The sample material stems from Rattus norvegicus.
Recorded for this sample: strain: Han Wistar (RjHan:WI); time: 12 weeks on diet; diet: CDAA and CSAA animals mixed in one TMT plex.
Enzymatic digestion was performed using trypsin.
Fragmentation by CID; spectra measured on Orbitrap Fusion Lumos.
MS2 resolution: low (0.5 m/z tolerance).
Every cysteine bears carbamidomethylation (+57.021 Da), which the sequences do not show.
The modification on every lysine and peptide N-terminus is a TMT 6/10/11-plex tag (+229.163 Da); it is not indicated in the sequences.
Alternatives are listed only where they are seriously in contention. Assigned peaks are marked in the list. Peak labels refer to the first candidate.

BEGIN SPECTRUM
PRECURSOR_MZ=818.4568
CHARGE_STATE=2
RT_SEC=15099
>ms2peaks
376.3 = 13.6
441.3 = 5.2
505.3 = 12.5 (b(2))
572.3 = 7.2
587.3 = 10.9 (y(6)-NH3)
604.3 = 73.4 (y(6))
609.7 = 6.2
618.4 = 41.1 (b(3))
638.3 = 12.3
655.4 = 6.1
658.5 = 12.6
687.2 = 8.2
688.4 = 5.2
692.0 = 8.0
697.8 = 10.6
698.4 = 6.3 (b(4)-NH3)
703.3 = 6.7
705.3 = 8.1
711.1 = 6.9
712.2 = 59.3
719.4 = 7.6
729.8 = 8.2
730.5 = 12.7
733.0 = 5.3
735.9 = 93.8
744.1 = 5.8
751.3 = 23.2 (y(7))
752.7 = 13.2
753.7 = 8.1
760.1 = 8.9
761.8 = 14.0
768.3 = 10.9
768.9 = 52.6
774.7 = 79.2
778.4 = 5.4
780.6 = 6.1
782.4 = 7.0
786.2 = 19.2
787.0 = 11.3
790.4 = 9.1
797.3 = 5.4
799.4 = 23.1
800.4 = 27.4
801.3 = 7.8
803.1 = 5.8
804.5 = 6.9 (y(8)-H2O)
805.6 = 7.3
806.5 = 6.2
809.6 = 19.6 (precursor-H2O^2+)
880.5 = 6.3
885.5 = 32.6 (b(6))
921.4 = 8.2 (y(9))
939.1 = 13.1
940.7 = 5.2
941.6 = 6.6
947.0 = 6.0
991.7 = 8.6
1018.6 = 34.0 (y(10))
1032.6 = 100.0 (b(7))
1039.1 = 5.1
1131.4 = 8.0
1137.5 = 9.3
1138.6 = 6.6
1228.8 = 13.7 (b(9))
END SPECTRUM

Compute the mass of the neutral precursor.
1634.899 Da, where the mass equals 2 times (m/z − 1.00728).

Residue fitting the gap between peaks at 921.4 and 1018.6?
The spacing of 97.2 matches proline (P), whose residue mass is 97.1.

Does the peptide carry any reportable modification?
None.

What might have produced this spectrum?
QFLPVAFPVGNAF - 99%